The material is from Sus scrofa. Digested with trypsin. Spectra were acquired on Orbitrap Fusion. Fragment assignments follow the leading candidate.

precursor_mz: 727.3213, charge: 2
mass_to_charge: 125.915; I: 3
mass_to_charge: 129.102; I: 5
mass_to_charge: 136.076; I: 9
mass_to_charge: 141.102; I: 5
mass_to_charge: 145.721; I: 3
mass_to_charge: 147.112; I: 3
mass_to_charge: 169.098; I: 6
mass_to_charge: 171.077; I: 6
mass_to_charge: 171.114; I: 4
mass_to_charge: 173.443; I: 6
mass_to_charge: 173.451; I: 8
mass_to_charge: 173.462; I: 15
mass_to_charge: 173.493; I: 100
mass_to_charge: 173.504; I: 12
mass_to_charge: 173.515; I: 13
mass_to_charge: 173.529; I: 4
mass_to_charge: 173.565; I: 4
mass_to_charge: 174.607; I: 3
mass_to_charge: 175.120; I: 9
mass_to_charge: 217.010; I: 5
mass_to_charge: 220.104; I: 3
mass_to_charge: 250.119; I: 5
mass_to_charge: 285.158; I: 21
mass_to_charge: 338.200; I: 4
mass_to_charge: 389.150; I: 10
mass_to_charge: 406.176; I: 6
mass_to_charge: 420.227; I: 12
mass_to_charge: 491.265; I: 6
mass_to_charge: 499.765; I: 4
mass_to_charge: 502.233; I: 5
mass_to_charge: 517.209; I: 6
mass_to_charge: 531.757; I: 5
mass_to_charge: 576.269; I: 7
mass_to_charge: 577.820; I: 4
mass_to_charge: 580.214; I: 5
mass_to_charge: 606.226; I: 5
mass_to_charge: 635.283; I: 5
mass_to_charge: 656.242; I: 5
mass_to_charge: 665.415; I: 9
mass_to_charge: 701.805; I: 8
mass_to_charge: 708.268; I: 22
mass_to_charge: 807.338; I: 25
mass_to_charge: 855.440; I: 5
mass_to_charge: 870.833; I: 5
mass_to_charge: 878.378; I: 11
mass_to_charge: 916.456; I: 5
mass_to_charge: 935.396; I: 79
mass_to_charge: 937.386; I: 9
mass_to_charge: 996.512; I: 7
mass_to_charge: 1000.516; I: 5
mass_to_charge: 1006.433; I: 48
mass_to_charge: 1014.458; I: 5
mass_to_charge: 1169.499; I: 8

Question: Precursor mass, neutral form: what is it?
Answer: 1452.628 Da, from (m/z − 1.00728) × 2.

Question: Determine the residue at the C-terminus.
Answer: R, arginine.

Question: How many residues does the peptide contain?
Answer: Length: 13 residues.

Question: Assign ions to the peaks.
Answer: 175.120 is y1, 580.214 is y4, 708.268 is y5, 807.338 is y6, 878.378 is y7, 935.396 is y8, 1006.433 is y9, 1169.499 is y10, 171.114 is b2, 285.158 is b3, 502.233 is b5-NH3, 406.176 is internal-GNYA, 136.076 is immonium Y

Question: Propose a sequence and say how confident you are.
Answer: LGNYAGAVQDC[Carboxymethyl]ER
Probability: 0.99

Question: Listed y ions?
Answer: y1, y4, y5, y6, y7, y8, y9 and y10.

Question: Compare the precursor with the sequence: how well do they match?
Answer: Since the calculated m/z is 727.3224, the error works out to -1.6 ppm.